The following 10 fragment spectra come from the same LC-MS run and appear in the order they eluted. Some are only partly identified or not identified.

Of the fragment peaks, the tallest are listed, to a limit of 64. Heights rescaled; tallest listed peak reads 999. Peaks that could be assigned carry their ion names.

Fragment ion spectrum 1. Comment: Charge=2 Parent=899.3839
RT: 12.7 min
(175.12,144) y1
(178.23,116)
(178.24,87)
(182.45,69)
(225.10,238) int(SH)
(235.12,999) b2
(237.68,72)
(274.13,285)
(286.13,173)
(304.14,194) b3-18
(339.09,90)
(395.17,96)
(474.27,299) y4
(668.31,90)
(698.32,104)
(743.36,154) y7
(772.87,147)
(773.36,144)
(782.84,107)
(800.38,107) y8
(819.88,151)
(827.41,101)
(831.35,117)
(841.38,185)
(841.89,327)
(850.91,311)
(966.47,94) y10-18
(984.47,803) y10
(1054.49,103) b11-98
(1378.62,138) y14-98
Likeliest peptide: HPSHSTS[Phospho]PSGPGDEVAR - 0.75; HPS[Phospho]HSTSPSGPGDEVAR - 0.10; HPSHS[Phospho]TSPSGPGDEVAR - 0.10
Localization is not certain.
Organism: Mus musculus

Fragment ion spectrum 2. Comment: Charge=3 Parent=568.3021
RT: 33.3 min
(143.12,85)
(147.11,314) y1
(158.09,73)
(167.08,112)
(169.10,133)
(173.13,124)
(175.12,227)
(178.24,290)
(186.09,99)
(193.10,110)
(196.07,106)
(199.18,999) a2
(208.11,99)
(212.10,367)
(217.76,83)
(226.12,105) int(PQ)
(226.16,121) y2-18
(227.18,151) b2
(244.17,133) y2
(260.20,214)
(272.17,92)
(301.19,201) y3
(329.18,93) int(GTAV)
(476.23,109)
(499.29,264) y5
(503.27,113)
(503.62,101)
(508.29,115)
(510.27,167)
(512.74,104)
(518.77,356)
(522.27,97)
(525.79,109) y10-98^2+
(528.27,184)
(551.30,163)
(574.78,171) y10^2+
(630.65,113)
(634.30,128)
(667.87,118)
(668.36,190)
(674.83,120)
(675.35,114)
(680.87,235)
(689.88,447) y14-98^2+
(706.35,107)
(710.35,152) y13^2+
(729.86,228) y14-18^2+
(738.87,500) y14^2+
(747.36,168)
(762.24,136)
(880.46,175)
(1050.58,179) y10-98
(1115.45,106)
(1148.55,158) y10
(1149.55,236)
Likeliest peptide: LIGTAVPQRTS[Phospho]PTGPK - 0.80; LIGTAVPQRT[Phospho]SPTGPK - 0.10
Localization is not certain.
Organism: Mus musculus

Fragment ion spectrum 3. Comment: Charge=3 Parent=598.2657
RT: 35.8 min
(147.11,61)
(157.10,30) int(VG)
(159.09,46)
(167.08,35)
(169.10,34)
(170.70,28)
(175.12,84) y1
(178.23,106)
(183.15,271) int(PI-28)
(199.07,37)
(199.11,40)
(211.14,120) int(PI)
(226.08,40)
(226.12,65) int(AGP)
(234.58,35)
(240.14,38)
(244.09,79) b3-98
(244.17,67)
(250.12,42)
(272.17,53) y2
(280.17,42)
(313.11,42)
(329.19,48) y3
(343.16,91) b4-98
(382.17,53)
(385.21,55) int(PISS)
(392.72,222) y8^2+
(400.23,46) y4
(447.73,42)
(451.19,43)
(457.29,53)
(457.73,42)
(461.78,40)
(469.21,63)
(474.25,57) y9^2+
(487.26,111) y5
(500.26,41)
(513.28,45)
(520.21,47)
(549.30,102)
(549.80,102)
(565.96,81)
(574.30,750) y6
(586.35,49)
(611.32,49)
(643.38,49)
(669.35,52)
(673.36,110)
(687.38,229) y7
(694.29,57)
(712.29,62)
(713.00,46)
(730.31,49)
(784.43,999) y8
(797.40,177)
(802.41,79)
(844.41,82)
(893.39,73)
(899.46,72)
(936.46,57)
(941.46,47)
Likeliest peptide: SS[Phospho]SVGSSSSYPISSAGPR - 0.15; S[Phospho]SSVGSSSSYPISSAGPR - 0.15; SSSVGSS[Phospho]SSYPISSAGPR - 0.15; SSS[Phospho]VGSSSSYPISSAGPR - 0.15
Localization is not certain.

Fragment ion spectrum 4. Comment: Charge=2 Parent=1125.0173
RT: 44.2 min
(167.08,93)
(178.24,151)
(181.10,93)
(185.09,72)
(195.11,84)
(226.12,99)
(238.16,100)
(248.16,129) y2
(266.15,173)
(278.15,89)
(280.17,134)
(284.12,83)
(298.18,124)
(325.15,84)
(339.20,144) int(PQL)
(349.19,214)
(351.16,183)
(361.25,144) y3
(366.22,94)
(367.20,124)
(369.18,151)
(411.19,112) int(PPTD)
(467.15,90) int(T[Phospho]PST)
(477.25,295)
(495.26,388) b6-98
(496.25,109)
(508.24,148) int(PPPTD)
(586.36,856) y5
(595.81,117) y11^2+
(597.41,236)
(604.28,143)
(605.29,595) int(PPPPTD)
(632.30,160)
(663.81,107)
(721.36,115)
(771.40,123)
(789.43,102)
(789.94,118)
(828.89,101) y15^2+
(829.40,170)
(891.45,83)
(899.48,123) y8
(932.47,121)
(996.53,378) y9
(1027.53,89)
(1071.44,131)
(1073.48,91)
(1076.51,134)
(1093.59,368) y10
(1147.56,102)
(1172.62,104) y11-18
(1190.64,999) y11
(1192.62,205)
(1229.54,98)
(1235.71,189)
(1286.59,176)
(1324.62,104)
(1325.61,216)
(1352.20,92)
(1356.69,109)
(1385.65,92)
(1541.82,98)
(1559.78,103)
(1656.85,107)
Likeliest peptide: GASPVT[Phospho]PSTT[Phospho]PPPPTDPQLTK - 0.30; GASPVT[Phospho]PST[Phospho]TPPPPTDPQLTK - 0.20; GASPVT[Phospho]PS[Phospho]TTPPPPTDPQLTK - 0.15; GAS[Phospho]PVTPS[Phospho]TTPPPPTDPQLTK - 0.05
Localization is not certain.

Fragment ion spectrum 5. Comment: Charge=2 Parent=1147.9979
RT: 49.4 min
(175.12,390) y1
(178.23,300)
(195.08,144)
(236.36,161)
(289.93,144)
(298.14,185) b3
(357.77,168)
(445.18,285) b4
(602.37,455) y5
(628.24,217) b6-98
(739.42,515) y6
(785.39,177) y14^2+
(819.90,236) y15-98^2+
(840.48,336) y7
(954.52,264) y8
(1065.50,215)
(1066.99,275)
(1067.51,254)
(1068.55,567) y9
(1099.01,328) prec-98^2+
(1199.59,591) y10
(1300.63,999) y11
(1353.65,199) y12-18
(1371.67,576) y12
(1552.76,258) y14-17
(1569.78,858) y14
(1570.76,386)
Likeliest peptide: [Gln->pyro-Glu]-QSVM[Oxidation]NS[Phospho]PTATMNNTHSNILR - 0.99
Calculated mass: 2293.9821 Da; Share of listed intensity explained: 78%; Organism: Mus musculus

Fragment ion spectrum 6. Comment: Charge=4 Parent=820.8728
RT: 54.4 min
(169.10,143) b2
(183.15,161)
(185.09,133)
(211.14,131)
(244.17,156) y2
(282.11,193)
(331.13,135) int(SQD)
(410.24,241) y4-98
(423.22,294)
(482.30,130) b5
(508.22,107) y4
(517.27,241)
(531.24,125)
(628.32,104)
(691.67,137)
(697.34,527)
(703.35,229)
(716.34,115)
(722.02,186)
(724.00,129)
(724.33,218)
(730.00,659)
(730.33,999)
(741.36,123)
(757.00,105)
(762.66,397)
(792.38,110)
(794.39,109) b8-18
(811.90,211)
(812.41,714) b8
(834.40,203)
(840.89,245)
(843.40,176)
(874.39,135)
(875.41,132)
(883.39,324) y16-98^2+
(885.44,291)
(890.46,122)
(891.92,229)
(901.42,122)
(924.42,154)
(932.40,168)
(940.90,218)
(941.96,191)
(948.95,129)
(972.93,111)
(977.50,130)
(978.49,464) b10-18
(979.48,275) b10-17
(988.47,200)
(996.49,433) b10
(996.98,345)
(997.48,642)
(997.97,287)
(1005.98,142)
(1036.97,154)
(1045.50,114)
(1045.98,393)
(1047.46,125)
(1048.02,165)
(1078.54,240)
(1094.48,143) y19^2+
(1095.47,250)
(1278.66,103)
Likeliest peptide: APISLSQDPSPPLNGS[Phospho]TTSC[Carbamidomethyl]GPDRRTPS[Phospho]PK - 0.20; APISLSQDPSPPLNGSTTS[Phospho]C[Carbamidomethyl]GPDRRTPS[Phospho]PK - 0.20; APISLSQDPSPPLNGST[Phospho]TSC[Carbamidomethyl]GPDRRTPS[Phospho]PK - 0.10; APISLSQDPS[Phospho]PPLNGSTTSC[Carbamidomethyl]GPDRRTPS[Phospho]PK - 0.10
Localization is not certain.

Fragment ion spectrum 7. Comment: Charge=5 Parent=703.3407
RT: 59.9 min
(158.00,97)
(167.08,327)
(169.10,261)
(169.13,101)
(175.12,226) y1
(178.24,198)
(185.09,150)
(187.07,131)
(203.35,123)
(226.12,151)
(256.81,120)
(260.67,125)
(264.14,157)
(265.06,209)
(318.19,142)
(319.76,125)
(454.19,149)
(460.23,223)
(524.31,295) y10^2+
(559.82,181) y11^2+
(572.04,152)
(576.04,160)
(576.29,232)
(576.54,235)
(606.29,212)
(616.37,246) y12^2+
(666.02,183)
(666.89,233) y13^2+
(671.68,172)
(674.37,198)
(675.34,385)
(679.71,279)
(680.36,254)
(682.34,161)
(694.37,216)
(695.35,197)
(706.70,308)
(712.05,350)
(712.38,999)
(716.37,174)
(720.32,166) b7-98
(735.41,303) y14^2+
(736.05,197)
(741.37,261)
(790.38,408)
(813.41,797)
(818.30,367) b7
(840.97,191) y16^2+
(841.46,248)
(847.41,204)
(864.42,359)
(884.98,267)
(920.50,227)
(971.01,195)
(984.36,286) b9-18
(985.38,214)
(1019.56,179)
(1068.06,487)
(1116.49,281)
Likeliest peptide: TPS[Phospho]PPEEPSPLPSPTAS[Phospho]PNHTLAPASPAPVRPR - 0.20; TPS[Phospho]PPEEPSPLPS[Phospho]PTASPNHTLAPASPAPVRPR - 0.15; TPS[Phospho]PPEEPS[Phospho]PLPSPTASPNHTLAPASPAPVRPR - 0.10; T[Phospho]PSPPEEPSPLPSPTAS[Phospho]PNHTLAPASPAPVRPR - 0.10
Localization is not certain.

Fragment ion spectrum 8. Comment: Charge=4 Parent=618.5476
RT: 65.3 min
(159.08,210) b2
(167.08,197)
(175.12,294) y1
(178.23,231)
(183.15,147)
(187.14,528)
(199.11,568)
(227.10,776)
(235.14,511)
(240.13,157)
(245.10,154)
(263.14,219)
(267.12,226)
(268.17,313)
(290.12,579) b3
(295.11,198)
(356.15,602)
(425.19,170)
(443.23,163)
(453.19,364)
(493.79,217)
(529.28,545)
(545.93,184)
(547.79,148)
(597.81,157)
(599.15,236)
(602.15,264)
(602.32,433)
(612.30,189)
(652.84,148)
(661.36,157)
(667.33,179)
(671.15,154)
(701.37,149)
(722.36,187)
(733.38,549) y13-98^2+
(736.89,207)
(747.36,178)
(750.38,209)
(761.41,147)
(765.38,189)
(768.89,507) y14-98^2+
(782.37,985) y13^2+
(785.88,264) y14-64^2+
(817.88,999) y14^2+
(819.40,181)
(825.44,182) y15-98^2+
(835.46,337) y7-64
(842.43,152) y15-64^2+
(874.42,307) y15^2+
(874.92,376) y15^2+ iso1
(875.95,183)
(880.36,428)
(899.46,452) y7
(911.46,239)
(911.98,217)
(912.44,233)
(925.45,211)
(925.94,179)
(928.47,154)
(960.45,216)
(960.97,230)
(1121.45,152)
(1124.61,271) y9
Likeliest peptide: TGMYVATLAGSQS[Phospho]PKPLM[Oxidation]VHMR - 0.75; TGMYVATLAGSQS[Phospho]PKPLMVHM[Oxidation]R - 0.15; TGMYVATLAGS[Phospho]QSPKPLM[Oxidation]VHMR - 0.05
Localization is not certain.
Organism: Mus musculus

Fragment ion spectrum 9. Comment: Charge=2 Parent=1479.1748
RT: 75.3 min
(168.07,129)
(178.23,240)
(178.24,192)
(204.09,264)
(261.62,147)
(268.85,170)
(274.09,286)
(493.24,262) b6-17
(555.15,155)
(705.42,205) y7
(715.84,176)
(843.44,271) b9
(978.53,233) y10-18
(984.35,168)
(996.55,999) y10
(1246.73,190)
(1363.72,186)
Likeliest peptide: GLQGPGLGYPTS[Phospho]S[Phospho]TEDLQPGHSSASLIK - 0.15; GLQGPGLGYPT[Phospho]SS[Phospho]TEDLQPGHSSASLIK - 0.10; GLQGPGLGYPT[Phospho]S[Phospho]STEDLQPGHSSASLIK - 0.10; GLQGPGLGYPTS[Phospho]ST[Phospho]EDLQPGHSSASLIK - 0.10
Localization is not certain.

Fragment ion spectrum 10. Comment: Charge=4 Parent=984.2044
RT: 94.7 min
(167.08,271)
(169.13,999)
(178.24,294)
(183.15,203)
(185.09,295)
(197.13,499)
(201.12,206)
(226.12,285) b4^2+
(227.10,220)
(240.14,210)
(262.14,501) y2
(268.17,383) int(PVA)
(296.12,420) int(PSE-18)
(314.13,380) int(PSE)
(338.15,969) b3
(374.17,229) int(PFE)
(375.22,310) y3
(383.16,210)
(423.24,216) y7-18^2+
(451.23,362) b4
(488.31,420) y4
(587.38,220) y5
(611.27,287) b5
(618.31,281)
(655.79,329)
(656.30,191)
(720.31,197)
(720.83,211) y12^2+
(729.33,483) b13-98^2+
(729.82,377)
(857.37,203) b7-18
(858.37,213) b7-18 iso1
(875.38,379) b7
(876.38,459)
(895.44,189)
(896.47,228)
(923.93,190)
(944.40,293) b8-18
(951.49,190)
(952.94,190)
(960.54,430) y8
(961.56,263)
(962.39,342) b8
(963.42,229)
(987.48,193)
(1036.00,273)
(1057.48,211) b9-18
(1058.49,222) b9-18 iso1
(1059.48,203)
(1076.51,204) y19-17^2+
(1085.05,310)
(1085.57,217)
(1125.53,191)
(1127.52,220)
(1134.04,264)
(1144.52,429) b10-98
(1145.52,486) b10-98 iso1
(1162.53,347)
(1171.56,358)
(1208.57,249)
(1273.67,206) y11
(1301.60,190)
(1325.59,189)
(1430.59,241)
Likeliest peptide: AEHIC[Carbamidomethyl]TYSLS[Phospho]PSELPVASVEKDS[Phospho]PESPFEVIIDK - 0.25; AEHIC[Carbamidomethyl]TYSLS[Phospho]PSELPVAS[Phospho]VEKDSPESPFEVIIDK - 0.20; AEHIC[Carbamidomethyl]TYSLSPS[Phospho]ELPVASVEKDS[Phospho]PESPFEVIIDK - 0.10; AEHIC[Carbamidomethyl]TYSLS[Phospho]PS[Phospho]ELPVASVEKDSPESPFEVIIDK - 0.05
Localization is not certain.

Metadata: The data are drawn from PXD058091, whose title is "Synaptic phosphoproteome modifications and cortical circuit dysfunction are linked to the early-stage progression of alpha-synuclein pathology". The sample derives from Mus musculus. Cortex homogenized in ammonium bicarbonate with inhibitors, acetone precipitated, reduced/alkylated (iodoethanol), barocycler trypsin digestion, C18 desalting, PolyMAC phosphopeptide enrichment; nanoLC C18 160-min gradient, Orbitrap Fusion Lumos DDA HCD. Experimental condition: strain: C57; material: sensorimotor cortex homogenate; treatment: monomeric alpha-synuclein (control); time: 3 months post-injection; extract: phosphopeptide enrichment (PolyMAC). The digestion used trypsin. Fragmentation: HCD; instrument: Orbitrap Fusion Lumos.